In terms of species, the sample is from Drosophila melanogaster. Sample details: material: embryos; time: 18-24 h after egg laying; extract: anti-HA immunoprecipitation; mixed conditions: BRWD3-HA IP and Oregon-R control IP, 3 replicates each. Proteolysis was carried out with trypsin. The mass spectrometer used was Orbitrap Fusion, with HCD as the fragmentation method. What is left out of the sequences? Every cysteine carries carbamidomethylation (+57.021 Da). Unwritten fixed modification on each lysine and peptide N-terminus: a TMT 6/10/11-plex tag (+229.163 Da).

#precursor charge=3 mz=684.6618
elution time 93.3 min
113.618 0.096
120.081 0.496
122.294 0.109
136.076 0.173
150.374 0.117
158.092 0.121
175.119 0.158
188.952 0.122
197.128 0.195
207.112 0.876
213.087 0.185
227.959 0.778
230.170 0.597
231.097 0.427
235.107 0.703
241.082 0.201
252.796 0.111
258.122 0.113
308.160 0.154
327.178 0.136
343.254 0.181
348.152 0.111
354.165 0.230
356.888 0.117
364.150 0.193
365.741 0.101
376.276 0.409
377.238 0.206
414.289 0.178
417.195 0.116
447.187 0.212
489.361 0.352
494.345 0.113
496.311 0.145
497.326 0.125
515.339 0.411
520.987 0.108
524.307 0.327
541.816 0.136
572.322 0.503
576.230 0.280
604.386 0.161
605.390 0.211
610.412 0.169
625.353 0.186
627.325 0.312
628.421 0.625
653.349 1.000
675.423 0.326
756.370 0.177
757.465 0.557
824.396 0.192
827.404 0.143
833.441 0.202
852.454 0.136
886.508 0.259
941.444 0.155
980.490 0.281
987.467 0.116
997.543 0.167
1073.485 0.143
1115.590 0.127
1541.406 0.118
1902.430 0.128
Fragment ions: imm. F = 120.08; y1-17 = 158.09; y1 = 175.12; cleaved tag = 230.17; internal ESF = 364.15; b1 = 377.24; a2 = 496.31; b2 = 524.31; a3 = 625.35; y5 = 627.33; b3 = 653.35; y6 = 756.37; y7 = 827.40; b5-18 = 833.44; y8 = 941.44; b6 = 980.49
Proposed peptide: FFEPTEMNAESFFAR
Estimated confidence: near certain, 99%
Precursor mass error: -1.3 ppm
Share of listed intensity explained: 29%
Cleavages seen: 9 of 14
Residues whose order the peaks leave open: P4-E6, S11-A14